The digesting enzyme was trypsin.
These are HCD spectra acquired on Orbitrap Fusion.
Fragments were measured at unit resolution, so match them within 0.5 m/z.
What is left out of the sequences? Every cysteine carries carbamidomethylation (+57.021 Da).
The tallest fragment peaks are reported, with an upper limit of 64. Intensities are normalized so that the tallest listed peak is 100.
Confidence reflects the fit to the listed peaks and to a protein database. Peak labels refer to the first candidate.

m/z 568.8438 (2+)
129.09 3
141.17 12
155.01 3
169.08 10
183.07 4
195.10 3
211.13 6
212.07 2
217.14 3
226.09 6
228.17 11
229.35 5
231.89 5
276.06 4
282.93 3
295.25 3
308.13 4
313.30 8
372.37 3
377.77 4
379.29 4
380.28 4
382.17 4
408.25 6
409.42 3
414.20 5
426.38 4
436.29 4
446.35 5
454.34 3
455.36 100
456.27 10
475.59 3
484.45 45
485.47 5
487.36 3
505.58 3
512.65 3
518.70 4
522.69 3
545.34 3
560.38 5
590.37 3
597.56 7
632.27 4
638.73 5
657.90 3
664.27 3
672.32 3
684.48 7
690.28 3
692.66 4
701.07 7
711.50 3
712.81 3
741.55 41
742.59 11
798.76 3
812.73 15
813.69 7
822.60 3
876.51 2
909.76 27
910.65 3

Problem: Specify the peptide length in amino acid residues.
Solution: 11 amino acid residues.

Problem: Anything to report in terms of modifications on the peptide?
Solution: No, nothing to report.

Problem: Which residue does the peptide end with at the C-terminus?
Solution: Arginine [R].

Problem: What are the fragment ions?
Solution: 484.45 (y_4); 597.56 (y_5); 684.48 (y_6); 741.55 (y_7); 812.73 (y_8); 909.76 (y_9); 455.36 (y_9++); 228.17 (b_2); 211.13 (b_2-NH3); 308.13 (b_3-NH3); 379.29 (b_4-NH3); 436.29 (b_5-NH3); 485.47 (y_4 isotope); 742.59 (y_7 isotope); 813.69 (y_8 isotope); 910.65 (y_9 isotope)

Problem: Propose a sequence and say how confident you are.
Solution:
- LNPAGSIPVLR (near certain, 99%)

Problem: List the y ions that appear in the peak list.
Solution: y4, y5, y6, y7, y8 and y9.

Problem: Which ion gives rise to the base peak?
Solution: m/z 455.36 corresponds to y_9++, i.e. the last 9 residues (PAGSIPVLR), charge 2+.

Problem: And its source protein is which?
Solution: Glutathione S-transferase family protein (KEC54_10540, A0AAX3WM94), residues 45 to 55; it is shared, with other genes numbering 2.